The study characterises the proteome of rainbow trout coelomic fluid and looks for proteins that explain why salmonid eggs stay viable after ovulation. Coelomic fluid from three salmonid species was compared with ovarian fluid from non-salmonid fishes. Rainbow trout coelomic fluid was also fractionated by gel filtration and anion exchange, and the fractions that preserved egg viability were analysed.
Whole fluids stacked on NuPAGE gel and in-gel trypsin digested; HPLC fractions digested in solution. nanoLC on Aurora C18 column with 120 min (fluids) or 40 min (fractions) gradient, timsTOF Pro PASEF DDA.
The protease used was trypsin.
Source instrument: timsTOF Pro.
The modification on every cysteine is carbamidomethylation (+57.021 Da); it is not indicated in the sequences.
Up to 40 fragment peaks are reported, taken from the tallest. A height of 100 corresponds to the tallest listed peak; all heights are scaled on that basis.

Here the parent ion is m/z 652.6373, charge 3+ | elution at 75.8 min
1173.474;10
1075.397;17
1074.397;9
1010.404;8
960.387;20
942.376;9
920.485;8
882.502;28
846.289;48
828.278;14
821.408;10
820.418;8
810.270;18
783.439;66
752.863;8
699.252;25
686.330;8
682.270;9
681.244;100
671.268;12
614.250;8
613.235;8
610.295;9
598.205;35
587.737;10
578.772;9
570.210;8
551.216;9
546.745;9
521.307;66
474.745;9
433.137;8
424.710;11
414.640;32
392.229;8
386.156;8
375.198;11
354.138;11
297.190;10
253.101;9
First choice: DHTDETM[Oxidation]LDVYVFGIGK
Confidence: 90%
Chemical formula: C86H130N20O30S
Mass error: -4.2 ppm
Intensity explained: 65%
Backbone bonds with an ion: 7 of 16
Order not fixed by the main ion series: D1-T3, D4-E5, L8-D9, Y11-V12, F13-K17
Marked peaks:
1173.474;10 = b10
1075.397;17 = none
1074.397;9 = b9
1010.404;8 = b9-CH4SO
960.387;20 = none
942.376;9 = none
920.485;8 = none
882.502;28 = y8
846.289;48 = b7
828.278;14 = b7-H2O
821.408;10 = none
820.418;8 = none
810.270;18 = none
783.439;66 = y7
752.863;8 = none
699.252;25 = b6
686.330;8 = none
682.270;9 = none
681.244;100 = b6-H2O
671.268;12 = none
614.250;8 = none
613.235;8 = none
610.295;9 = none
598.205;35 = b5
587.737;10 = none
578.772;9 = none
570.210;8 = a5
551.216;9 = none
546.745;9 = none
521.307;66 = y5
474.745;9 = none
433.137;8 = none
424.710;11 = none
414.640;32 = b7-H2O²⁺
392.229;8 = none
386.156;8 = none
375.198;11 = FGIG internal
354.138;11 = b3
297.190;10 = none
253.101;9 = none